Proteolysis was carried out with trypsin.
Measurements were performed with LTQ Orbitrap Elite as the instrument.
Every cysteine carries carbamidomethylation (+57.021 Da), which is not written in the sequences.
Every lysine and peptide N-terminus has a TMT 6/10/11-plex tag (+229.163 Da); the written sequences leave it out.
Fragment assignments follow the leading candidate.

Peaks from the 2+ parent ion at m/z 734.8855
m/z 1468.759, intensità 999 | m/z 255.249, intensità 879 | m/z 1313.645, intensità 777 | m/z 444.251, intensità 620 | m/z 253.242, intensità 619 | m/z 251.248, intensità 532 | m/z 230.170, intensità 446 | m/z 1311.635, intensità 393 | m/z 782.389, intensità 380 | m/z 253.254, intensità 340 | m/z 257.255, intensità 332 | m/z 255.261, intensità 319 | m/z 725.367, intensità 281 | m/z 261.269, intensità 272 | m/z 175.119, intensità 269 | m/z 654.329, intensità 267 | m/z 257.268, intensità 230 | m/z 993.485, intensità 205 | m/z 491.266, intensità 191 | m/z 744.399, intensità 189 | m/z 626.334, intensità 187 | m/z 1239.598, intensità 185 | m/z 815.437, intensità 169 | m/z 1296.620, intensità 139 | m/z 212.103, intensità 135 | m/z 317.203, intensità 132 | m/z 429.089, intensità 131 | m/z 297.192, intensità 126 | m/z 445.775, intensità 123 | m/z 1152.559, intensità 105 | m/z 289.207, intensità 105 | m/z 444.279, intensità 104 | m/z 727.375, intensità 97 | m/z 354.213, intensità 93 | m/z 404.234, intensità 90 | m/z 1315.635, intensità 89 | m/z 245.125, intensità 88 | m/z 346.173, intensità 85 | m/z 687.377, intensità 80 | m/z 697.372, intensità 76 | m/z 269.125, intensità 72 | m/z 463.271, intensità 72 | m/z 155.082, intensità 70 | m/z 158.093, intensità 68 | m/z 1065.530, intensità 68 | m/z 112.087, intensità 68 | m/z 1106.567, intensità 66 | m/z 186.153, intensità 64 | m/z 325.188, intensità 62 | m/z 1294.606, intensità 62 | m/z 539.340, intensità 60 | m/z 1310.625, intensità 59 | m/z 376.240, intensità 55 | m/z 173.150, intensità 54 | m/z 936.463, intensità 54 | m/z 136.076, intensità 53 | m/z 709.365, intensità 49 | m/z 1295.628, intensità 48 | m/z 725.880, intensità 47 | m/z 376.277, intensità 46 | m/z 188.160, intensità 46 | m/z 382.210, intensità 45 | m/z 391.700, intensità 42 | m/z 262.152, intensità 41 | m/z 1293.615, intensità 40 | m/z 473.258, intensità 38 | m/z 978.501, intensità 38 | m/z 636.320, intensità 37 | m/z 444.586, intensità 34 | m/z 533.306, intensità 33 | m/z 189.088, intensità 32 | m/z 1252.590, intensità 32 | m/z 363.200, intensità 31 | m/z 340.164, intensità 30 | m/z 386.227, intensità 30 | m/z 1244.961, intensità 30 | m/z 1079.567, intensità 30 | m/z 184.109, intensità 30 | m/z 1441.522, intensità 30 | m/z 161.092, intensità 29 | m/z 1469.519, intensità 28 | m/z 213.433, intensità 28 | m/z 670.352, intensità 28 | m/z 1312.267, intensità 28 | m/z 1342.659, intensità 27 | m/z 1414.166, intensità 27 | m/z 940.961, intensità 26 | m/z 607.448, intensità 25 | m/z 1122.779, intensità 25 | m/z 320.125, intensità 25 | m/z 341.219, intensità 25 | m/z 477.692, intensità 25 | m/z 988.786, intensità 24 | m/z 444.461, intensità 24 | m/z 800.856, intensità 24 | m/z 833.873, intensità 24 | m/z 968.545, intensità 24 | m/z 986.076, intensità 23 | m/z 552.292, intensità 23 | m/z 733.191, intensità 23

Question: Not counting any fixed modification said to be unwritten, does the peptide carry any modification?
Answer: No.

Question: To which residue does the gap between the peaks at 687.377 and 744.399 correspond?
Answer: Peak-to-peak difference 57.022; matches glycine (G), residue mass 57.021.

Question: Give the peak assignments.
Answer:
- imm. R-NH3, 112.087
- imm. Y, 136.076
- y1-NH3, 158.093
- y1, 175.119
- GPG internal, 212.103
- cleaved tag, 230.170
- y2-NH3, 245.125
- y2, 262.152
- GPGG internal, 269.125
- a1, 289.207
- b1, 317.203
- PGGI internal, 325.188
- y3-NH3, 346.173
- y3, 363.200
- a2, 376.240
- b2-H2O, 386.227
- b2, 404.234
- a3, 463.271
- b3-H2O, 473.258
- b3, 491.266
- y5, 533.306
- a4, 626.334
- b4-H2O, 636.320
- b4, 654.329
- y7-NH3, 670.352
- y7, 687.377
- a5, 697.372
- b5, 725.367
- precursor-H2O++, 725.880
- y8-NH3, 727.375
- y8, 744.399
- b6, 782.389
- y9, 815.437
- b8, 936.463
- y10, 978.501
- b9, 993.485
- y11, 1065.530
- b10, 1106.567
- y12, 1152.559
- precursor, 1468.759

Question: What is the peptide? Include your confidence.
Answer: SSSYAGPGGITSR
Chance of being right: 99%

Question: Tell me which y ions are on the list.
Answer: y1, y2, y3, y5, y7, y8, y9, y10, y11 and y12.

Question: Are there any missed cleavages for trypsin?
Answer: There are none.